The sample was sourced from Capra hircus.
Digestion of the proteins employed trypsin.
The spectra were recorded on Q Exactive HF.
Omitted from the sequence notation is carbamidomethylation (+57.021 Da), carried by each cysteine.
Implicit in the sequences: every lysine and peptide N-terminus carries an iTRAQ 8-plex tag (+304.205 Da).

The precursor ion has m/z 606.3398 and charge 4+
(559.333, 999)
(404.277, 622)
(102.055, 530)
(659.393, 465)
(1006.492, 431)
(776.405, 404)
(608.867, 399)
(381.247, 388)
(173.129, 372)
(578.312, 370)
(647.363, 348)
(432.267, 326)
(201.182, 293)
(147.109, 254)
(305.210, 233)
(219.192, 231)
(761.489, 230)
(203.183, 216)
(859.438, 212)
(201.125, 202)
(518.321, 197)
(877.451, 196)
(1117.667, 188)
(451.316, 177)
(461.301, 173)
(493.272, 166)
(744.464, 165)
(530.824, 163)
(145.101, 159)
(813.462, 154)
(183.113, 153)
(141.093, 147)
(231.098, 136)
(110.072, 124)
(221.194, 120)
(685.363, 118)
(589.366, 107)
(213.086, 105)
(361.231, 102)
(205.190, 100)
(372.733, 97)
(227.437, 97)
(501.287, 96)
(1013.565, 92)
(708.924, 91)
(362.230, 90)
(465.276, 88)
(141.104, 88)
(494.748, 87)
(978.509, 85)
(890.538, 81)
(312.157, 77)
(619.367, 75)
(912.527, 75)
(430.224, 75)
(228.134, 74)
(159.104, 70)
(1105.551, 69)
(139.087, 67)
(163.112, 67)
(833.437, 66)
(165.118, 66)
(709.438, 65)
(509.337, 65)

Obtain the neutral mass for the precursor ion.
2421.330 Da. Working: subtract the proton mass 1.00728 from the m/z, then multiply by 4.

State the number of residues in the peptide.
18 residues.

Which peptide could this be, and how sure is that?
VGGEETEVTVGGLEPGRK
Reliability: confident

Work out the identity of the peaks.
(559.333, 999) y8(2+)
(404.277, 622) b1
(102.055, 530) imm E
(659.393, 465) y10(2+)
(1006.492, 431) b7
(776.405, 404) b5
(608.867, 399) y9(2+)
(381.247, 388) y4(2+)
(173.129, 372) n/a
(578.312, 370) n/a
(647.363, 348) b4
(432.267, 326) n/a
(201.182, 293) n/a
(147.109, 254) n/a
(305.210, 233) whole tag
(219.192, 231) n/a
(761.489, 230) y4
(203.183, 216) n/a
(859.438, 212) b6-18
(201.125, 202) n/a
(518.321, 197) b3
(877.451, 196) b6
(1117.667, 188) y8
(451.316, 177) y1
(461.301, 173) b2
(493.272, 166) n/a
(744.464, 165) y4-17
(530.824, 163) y7(2+)
(145.101, 159) n/a
(813.462, 154) n/a
(183.113, 153) n/a
(141.093, 147) n/a
(231.098, 136) int. ET
(110.072, 124) n/a
(221.194, 120) n/a
(685.363, 118) n/a
(589.366, 107) n/a
(213.086, 105) int. ET-18
(361.231, 102) n/a
(205.190, 100) n/a
(372.733, 97) y4-17(2+)
(227.437, 97) n/a
(501.287, 96) n/a
(1013.565, 92) n/a
(708.924, 91) y11(2+)
(362.230, 90) n/a
(465.276, 88) n/a
(141.104, 88) n/a
(494.748, 87) n/a
(978.509, 85) n/a
(890.538, 81) y5
(312.157, 77) n/a
(619.367, 75) a4
(912.527, 75) n/a
(430.224, 75) n/a
(228.134, 74) int. GGL
(159.104, 70) n/a
(1105.551, 69) b8
(139.087, 67) n/a
(163.112, 67) n/a
(833.437, 66) n/a
(165.118, 66) n/a
(709.438, 65) n/a
(509.337, 65) n/a

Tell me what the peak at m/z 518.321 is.
The ion b3 accounts for m/z 518.321: the first 3 residues (VGG), charge 1+.

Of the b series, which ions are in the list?
b1, b2, b3, b4, b5, b6, b7 and b8.